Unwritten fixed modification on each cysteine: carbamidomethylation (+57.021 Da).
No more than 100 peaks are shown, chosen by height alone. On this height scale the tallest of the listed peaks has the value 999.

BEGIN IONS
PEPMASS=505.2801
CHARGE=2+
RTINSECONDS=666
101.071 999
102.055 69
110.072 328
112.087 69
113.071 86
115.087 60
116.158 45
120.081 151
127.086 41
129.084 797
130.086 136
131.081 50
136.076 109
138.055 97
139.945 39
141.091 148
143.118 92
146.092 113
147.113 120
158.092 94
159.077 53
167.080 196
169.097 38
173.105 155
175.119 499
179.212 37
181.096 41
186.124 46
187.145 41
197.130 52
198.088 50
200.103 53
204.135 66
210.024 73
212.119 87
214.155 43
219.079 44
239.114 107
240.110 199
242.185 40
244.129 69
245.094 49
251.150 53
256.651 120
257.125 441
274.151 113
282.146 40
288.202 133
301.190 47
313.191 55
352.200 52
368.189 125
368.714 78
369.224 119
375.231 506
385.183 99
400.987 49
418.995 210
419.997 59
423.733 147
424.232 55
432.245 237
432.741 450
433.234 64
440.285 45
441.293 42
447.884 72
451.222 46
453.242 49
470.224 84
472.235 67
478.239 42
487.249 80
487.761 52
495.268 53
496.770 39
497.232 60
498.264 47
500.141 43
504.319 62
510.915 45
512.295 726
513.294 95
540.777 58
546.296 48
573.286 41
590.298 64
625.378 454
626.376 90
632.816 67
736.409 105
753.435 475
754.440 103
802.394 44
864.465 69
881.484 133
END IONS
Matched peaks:
- 175.119: y1+ +R
- 288.202: y2+ +I
- 375.231: y3+ +S
- 512.295: y4+ +H
- 256.651: y4++
- 625.378: y5+ +I
- 313.191: y5++
- 753.435: y6+ +Q
- 881.484: y7+ +Q
- 257.125: b3+ +GAQ
- 385.183: b4+ +Q
- 498.264: b5+ +I
- 158.092: y1-NH3+
- 495.268: y4-NH3+
- 736.409: y6-NH3+
- 368.714: y6-NH3++
- 864.465: y7-NH3+
- 432.245: y7-H2O++
- 432.741: y7-NH3++
- 239.114: b3-H2O+
- 101.071: a2+
- 496.770: precursor-NH3++
- 200.103: int(AQ)
- 251.150: int(IH)
- 110.072: imm. H
- 112.087: imm. R-NH3
- 513.294: y4+ isotope
- 626.376: y5+ isotope
- 754.440: y6+ isotope
Hits:
1. GAQQIHSIR (near certain)
Modified residues: none
Chemical formula: C42H72N16O13
Error: -0.8 ppm
Intensity explained: 54%
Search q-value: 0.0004
Protein match: Transcriptional repressor p66-alpha (GATAD2A, Q86YP4)
Residues the ladder does not order: G1-A2

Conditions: The origin of the sample is Homo sapiens. Conditions of this sample: strain: U2OS; material: cells; genotype: stable expression of 3xFlag-tagged C3orf33; treatment: anti-Flag affinity purification; medium: DMEM high glucose with 10% FBS; extract: anti-Flag bead eluate (3xFlag peptide competition). Protein cleavage by trypsin. Data were collected on Q Exactive.